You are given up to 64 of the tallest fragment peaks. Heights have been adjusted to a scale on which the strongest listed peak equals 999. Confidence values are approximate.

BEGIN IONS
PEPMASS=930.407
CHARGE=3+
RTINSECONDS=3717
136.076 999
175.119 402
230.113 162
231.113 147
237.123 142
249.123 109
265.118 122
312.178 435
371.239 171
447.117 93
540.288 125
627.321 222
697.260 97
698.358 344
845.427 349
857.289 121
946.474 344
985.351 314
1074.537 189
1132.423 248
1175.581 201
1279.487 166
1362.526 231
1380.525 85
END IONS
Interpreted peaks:
* 175.119 = y1 +R
* 312.178 = y2 +H
* 540.288 = y4 +VE
* 627.321 = y5 +S
* 698.358 = y6 +A
* 845.427 = y7 +F
* 946.474 = y8 +T
* 1074.537 = y9 +Q
* 1175.581 = y10 +T
* 447.117 = b4
* 697.260 = b6 +IH
* 857.289 = b7 +C(cam)
* 985.351 = b8 +Q
* 1132.423 = b9 +F
* 1279.487 = b10 +F
* 1380.525 = b11 +T
* 1362.526 = b11-H2O
* 230.113 = TQ internal
* 231.113 = FT-H2O internal
* 237.123 = TY-CO internal
* 249.123 = FT internal
* 265.118 = TY internal
* 136.076 = imm Y
Potential peptides:
1) C(pyrocam)TDSIHC(cam)QFFTYATQTFASVEHR | moderate, 70%

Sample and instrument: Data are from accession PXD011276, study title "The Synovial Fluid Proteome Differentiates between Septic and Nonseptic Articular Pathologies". The material is from Equus caballus. Recorded for this sample: material: synovial fluid; health: osteochondrosis; extract: ProteoMiner low-abundance protein enrichment, on-bead tryptic digest. Enzyme used for proteolysis: trypsin. The instrument used was Q Exactive.